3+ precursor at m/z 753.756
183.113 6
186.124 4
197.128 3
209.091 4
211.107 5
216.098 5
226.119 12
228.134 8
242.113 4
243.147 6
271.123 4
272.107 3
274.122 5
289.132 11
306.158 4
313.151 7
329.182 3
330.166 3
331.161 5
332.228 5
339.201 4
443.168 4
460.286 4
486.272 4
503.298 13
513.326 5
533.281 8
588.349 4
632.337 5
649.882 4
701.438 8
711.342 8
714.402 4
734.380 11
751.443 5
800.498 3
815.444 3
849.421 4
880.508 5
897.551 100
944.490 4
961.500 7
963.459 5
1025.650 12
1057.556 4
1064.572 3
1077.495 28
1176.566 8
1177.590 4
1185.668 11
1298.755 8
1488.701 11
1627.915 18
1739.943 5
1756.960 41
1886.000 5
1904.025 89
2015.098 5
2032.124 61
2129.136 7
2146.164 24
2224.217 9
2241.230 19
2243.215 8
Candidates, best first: {"LNKFESLELC(cam)KPVLQQGKK": "99%"}
PTMs: carbamidomethylation on C10
Theoretical neutral mass: 2258.2457 Da
Bonds covered: 14 of 18
Taxon: Nematostella vectensis
Stretches of unproven order: S6-L7, V13-L14, G17-K19
Matched peaks:
y8	897.551
y16	1904.025
y17	2032.124
y15	1756.960
y18	2146.164
y14	1627.915
b4	503.298
y9	1025.650
y10	1185.668
internal C(cam)K	289.132
y11	1298.755
b2	228.134
y18-NH3	2129.136
b8	961.500
b4-H2O 2+	243.147
y16-H2O	1886.000
y3	332.228
b2-NH3	211.107
internal LC(cam)	274.122
y15-NH3	1739.943
b5	632.337
y17-NH3	2015.098
y9 2+	513.326
b9-NH3	1057.556
b3-NH3	339.201
y5	588.349
internal GK	186.124
y4	460.286
y12 2+	714.402
y11 2+	649.882
b4-NH3	486.272
internal PV	197.128
internal ESL	330.166
y7	800.498
y18-H2O 2+	1064.572

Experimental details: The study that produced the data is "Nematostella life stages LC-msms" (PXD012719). Biological source: Nematostella vectensis. Peptides were produced with trypsin as the protease. Run on Q Exactive. Note that fragments of known charge are reported as if singly charged.